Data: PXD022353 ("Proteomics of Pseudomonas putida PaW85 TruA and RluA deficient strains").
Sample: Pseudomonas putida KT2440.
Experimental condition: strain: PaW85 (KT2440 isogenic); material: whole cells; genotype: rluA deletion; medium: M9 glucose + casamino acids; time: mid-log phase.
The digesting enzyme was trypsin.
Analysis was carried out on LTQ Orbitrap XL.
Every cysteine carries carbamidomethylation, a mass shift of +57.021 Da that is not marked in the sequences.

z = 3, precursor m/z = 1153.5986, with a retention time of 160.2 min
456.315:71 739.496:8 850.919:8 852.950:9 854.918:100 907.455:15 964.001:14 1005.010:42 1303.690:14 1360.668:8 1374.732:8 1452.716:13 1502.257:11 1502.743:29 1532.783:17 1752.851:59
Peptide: NIVHGINHGDITADDKIISAASCTTN[+0.9840]AIVPVLK
Chance of being right: 0.85
Chemical formula: C149H248N42O50S
Error: -3.9 ppm
Backbone bonds with an ion: 8 of 32
Neutral mass: 3457.774 Da
Residues the ladder does not order: N1-K16, S19-A20, S22-N26, A27-I28, P30-K33
Fragment ions: y4 (456.32); y7 (739.50); b16^2 (850.92); b17^2 (907.46); b18^2 (964.00); y12 (1303.69); b26^2 (1360.67); y13 (1374.73); b28^2 (1452.72); b29^2 (1502.26); y15 (1532.78)